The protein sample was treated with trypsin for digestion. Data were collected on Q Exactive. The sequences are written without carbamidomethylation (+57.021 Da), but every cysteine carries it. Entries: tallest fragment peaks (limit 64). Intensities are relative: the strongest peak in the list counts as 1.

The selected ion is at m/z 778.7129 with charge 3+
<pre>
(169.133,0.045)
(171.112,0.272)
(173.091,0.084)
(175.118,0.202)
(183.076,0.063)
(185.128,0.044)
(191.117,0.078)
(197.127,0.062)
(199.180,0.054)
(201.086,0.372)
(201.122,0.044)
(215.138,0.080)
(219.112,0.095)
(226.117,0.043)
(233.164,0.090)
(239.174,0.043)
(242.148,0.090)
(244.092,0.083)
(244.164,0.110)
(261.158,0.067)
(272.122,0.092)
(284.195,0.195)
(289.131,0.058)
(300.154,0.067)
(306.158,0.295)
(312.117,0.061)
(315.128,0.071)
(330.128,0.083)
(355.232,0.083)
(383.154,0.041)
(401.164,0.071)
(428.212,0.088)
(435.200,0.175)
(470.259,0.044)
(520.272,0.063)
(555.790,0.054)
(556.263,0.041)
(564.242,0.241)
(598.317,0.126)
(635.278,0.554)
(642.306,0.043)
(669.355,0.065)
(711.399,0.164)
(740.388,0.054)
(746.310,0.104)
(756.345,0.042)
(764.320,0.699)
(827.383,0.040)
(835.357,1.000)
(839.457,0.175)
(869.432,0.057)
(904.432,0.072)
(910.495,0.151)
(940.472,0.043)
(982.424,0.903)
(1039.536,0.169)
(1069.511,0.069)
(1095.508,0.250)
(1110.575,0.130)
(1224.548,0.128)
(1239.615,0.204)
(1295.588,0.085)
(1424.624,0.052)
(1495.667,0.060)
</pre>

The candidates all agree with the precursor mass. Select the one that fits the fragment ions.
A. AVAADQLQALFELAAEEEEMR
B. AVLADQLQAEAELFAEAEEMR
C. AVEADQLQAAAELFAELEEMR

Candidate B.

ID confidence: secure, 99%
Marked peaks: 171.11 -> b2, 173.09 -> AE-CO internal, 175.12 -> y1, 183.08 -> AE-H2O internal, 185.13 -> LA internal, 191.12 -> FA-CO internal, 201.09 -> AE internal, 219.11 -> FA internal, 233.16 -> LF-CO internal, 242.15 -> QL internal, 244.09 -> DQ internal, 261.16 -> LF internal, 272.12 -> AEA internal, 284.20 -> b3, 289.13 -> y2-NH3, 300.15 -> LAD internal, 306.16 -> y2, 312.12 -> EAE-H2O internal, 315.13 -> ADQ internal, 330.13 -> EAE internal, 355.23 -> b4, 401.16 -> AEAE internal, 428.21 -> LADQ internal, 435.20 -> y3, 470.26 -> b5, 564.24 -> y4, 598.32 -> b6, 635.28 -> y5, 711.40 -> b7, 746.31 -> y6-H2O, 764.32 -> y6, 835.36 -> y7, 839.46 -> b8, 910.50 -> b9, 982.42 -> y8, 1039.54 -> b10, 1095.51 -> y9, 1110.58 -> b11, 1224.55 -> y10, 1239.62 -> b12, 1295.59 -> y11, 1424.62 -> y12, 1495.67 -> y13